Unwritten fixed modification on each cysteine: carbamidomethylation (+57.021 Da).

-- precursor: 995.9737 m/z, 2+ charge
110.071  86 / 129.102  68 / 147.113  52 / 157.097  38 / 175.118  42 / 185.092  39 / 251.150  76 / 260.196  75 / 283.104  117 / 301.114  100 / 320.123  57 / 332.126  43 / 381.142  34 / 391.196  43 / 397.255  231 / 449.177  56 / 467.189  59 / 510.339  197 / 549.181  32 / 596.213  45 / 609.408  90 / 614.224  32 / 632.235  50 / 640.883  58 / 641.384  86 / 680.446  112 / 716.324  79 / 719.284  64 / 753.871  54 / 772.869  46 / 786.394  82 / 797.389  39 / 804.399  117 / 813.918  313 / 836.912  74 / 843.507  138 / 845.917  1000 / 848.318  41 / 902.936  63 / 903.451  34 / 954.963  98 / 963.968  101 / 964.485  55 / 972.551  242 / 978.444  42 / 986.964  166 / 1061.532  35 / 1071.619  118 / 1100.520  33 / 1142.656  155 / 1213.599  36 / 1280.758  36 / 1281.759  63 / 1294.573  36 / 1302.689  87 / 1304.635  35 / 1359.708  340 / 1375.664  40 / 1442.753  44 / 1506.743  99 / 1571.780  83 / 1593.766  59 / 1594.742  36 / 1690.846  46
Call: EGNPSM[Oxidation]GCAVEYAVLHLK (99%)
Chemical formula: C85H135N23O28S2
Calculated monoisotopic mass: 1989.9288 Da
Precursor error: +2.0 ppm
Intensity explained: 75%
Bond coverage: 16 of 17
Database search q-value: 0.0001
What each peak is: 147.11 (y1), 260.20 (y2), 397.26 (y3), 510.34 (y4), 609.41 (y5), 680.45 (y6), 843.51 (y7), 972.55 (y8), 1071.62 (y9), 1142.66 (y10), 1302.69 (y11), 1359.71 (y12), 1506.74 (y13), 753.87 (y13 2+), 1593.77 (y14), 797.39 (y14 2+), 845.92 (y15 2+), 902.94 (y16 2+), 301.11 (b3), 632.24 (b6), 129.10 (y1-H2O), 1442.75 (y13-CH4SO), 813.92 (y15-CH4SO 2+), 836.91 (y15-H2O 2+), 283.10 (b3-H2O), 381.14 (b4-NH3), 467.19 (b5-H2O), 614.22 (b6-H2O), 963.97 (prec-CH4SO 2+), 986.96 (prec-H2O 2+), 157.10 (PS-CO internal), 185.09 (PS internal), 251.15 (LH internal), 332.13 (PSM[Oxidation] internal), 549.18 (PSM[Oxidation]GC internal), 110.07 (H immonium)

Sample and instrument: Sample: Marchantia polymorpha. Sample details: run type: fraction series; material: thallus with rhizoids; pooled conditions: Tak-1, Tak-2, Mpfer-1, Mpmri-1; extract: strong cation exchange fractionation; fraction: SCX fraction 7. Protein cleavage by trypsin. Acquired on Q Exactive Plus with HCD.